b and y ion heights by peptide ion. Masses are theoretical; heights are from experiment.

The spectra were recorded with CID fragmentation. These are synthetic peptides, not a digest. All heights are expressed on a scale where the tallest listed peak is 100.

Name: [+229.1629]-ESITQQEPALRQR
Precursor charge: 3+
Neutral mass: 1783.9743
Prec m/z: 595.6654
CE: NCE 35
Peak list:
(370.730,100) y(6) 2+
(559.329,35) b(3)
(1045.536,35) b(7)
(805.939,25) b(12) 2+
(713.892,22) y(12) 2+
(660.377,21) b(4)
(788.435,21) b(5)
(740.453,19) y(6)
(741.909,17) b(11) 2+
(446.245,11) b(2)
(322.204,9) y(5) 2+
(613.834,9) y(10) 2+
(916.494,9) b(6)
(459.279,8) y(3)
(230.143,7) y(3) 2+
(359.213,7) b(1)
(303.178,6) y(2)
(563.310,5) y(9) 2+
(670.376,5) y(11) 2+
(499.281,4) y(8) 2+
(572.363,4) y(4)
(175.119,3) y(1)
(435.251,3) y(7) 2+
(643.400,3) y(5)
(869.495,2) y(7)
(286.685,1) y(4) 2+
$$$$

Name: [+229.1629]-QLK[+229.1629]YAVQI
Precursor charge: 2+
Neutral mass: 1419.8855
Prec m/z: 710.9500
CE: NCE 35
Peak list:
(645.403,100) b(7) 2+
(581.373,67) b(6) 2+
(532.339,50) y(7) 2+
(496.321,13) b(4) 2+
(1161.740,10) b(6)
(1063.671,7) y(7)
(950.587,6) y(6)
(1062.671,6) b(5)
(358.229,5) b(1)
(471.313,3) b(2)
(828.571,3) b(3)
(991.634,2) b(4)
(359.229,1) y(3)
$$$$

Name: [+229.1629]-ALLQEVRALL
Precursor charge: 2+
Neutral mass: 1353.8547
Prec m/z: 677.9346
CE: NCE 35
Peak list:
(784.477,100) b(5)
(571.393,99) y(5)
(612.387,78) b(9) 2+
(555.845,35) b(8) 2+
(520.327,32) b(7) 2+
(655.434,31) b(4)
(527.375,26) b(3)
(414.291,25) b(2)
(941.578,25) y(8)
(1054.662,22) y(9)
(301.207,21) b(1)
(828.494,19) y(7)
(883.545,13) b(6)
(700.435,8) y(6)
(472.324,5) y(4)
(1039.646,1) b(7)
(1110.683,1) b(8)
$$$$